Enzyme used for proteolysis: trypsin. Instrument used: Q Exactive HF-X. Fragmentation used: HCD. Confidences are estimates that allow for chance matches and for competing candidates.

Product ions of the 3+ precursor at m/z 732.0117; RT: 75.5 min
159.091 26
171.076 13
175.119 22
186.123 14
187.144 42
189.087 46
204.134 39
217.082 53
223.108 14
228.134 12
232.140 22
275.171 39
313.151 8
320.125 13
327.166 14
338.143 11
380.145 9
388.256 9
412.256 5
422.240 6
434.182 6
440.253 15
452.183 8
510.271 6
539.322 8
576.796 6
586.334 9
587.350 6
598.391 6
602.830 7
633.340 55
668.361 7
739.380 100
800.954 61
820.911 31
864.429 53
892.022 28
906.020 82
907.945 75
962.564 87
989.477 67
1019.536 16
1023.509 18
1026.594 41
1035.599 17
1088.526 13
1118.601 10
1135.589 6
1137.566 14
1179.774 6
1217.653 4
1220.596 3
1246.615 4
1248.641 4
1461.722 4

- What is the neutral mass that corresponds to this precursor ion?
  Subtract 1.00728 from the m/z and multiply the result by 3: 2193.013 Da.

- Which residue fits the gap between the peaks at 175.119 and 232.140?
  The peaks are 57.021 apart, matching glycine (G) with residue mass 57.021.

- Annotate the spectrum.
  175.119: y(1) | 189.087: a(2) | 217.082: b(2) | 228.134: internal-IN | 232.140: y(2) | 380.145: b(3) | 576.796: y(9)++ | 633.340: y(10)++ | 739.380: y(12)++ | 820.911: y(13)++ | 864.429: y(14)++ | 907.945: y(15)++ | 989.477: y(16)++ | 1248.641: y(10)-NH3

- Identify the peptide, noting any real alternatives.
  SEYSSYPDINFNRLFEGR
Conf.: firm

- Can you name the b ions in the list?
  b2 and b3.